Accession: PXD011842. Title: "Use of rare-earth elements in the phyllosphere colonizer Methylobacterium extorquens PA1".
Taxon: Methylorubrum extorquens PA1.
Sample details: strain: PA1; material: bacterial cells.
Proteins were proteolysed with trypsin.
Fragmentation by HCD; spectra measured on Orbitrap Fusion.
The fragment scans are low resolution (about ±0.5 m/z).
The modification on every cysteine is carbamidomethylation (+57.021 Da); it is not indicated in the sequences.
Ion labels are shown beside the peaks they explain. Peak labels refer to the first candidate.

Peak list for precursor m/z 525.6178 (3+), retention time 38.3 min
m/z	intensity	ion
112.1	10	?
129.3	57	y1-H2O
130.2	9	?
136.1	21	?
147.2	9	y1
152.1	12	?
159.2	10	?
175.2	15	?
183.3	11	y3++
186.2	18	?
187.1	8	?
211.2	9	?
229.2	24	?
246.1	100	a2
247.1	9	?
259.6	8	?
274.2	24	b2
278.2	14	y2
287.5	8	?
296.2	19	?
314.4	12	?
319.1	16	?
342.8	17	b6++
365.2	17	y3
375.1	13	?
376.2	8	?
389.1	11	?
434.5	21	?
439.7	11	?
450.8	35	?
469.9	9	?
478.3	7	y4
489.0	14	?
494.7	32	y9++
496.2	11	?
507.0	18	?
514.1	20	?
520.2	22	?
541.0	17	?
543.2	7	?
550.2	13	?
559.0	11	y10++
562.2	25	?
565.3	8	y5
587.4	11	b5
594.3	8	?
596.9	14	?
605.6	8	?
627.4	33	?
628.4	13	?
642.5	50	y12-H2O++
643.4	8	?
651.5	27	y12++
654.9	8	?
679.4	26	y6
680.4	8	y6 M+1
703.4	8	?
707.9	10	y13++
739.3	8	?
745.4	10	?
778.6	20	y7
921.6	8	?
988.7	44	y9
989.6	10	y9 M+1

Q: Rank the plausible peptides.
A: CIQGKPIVNSISMK
How sure: very high, 99%
Other possibilities: none

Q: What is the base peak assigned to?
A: Peak m/z 246.1 -> a2: the first 2 residues (CI), charge 1+, minus CO.